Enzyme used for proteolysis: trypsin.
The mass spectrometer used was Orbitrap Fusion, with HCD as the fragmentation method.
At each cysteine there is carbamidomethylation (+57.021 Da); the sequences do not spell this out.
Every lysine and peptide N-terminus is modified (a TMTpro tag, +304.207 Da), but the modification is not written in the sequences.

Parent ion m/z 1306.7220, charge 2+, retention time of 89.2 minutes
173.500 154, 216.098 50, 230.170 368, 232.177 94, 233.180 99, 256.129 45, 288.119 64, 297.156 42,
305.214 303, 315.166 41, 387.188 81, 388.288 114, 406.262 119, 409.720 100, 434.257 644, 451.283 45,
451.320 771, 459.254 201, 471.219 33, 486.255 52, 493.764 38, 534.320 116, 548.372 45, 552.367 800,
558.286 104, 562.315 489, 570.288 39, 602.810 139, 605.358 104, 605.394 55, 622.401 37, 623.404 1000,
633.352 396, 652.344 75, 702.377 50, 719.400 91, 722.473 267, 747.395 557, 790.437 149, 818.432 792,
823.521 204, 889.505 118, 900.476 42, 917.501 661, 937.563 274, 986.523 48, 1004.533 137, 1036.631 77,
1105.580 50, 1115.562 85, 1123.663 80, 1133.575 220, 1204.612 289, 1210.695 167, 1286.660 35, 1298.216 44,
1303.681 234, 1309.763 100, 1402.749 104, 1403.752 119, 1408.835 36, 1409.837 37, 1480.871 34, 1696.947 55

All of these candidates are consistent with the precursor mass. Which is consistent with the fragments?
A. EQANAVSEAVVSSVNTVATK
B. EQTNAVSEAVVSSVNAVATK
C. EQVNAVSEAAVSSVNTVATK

(A)
b and y ion matches: 22 for A, 6 for B and 14 for C.

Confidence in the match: 0.99
Ions assigned: {"216.098": "int. NT", "288.119": "int. SEA", "297.156": "int. VNT-H2O", "305.214": "cleaved tag", "315.166": "int. VNT", "387.188": "int. AVSE", "406.262": "a1", "434.257": "b1", "451.320": "y1", "534.320": "a2", "552.367": "y2", "562.315": "b2", "605.358": "a3", "605.394": "y3-H2O", "623.404": "y3", "633.352": "b3", "719.400": "a4", "722.473": "y4", "747.395": "b4", "790.437": "a5", "818.432": "b5", "823.521": "y5", "889.505": "a6", "900.476": "b6-NH3", "917.501": "b6", "937.563": "y6", "986.523": "b7-H2O", "1004.533": "b7", "1036.631": "y7", "1105.580": "a8", "1115.562": "b8-H2O", "1123.663": "y8", "1133.575": "b8", "1204.612": "b9", "1210.695": "y9", "1286.660": "b10-NH3", "1298.216": "p-NH3²⁺", "1303.681": "b10", "1309.763": "y10", "1402.749": "b11", "1403.752": "b11 isotope", "1408.835": "y11", "1409.837": "y11 isotope"}